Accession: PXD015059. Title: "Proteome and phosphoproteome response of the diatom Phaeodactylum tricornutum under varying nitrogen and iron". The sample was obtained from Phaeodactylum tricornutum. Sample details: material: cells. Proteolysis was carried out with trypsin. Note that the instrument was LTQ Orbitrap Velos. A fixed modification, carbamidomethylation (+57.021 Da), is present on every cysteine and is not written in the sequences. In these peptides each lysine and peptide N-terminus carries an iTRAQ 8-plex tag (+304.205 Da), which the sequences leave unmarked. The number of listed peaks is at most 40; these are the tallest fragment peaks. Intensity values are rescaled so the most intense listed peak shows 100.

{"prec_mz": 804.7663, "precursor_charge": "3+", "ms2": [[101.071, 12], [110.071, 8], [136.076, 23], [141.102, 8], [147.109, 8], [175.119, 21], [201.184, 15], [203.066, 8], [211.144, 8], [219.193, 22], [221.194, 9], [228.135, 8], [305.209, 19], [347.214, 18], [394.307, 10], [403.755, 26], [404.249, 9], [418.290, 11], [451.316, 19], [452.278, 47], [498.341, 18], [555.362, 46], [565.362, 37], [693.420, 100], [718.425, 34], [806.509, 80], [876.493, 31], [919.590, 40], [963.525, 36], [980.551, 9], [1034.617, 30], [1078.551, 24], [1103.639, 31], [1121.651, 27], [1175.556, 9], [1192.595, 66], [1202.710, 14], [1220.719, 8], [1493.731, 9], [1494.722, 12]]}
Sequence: FLQLIDSVNDSASYGPLLR [99%]
Matched intensity: 79%
Bonds covered: 15 of 18
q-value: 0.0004
Source protein: Calmodulin-lysine N-methyltransferase (PTTT1_LOCUS6340, A0A8J9SWE8)
Residues: 347-365
Neutral mass: 2411.277 Da
Residues whose order the peaks leave open: A12-S13, P16-L18
Labelled peaks:
101.071: Imm-Q
136.076: Imm-Y
175.119: y1
203.066: internal DS
211.144: internal PL
452.278: b1
498.341: y4
555.362: y5
565.362: b2
693.420: b3
718.425: y6
806.509: b4
876.493: y8
919.590: b5
963.525: y9
1034.617: b6
1078.551: y10
1103.639: b7-H2O
1121.651: b7
1192.595: y11
1202.710: b8-H2O
1220.719: b8
1493.731: y14
1494.722: y14 isotope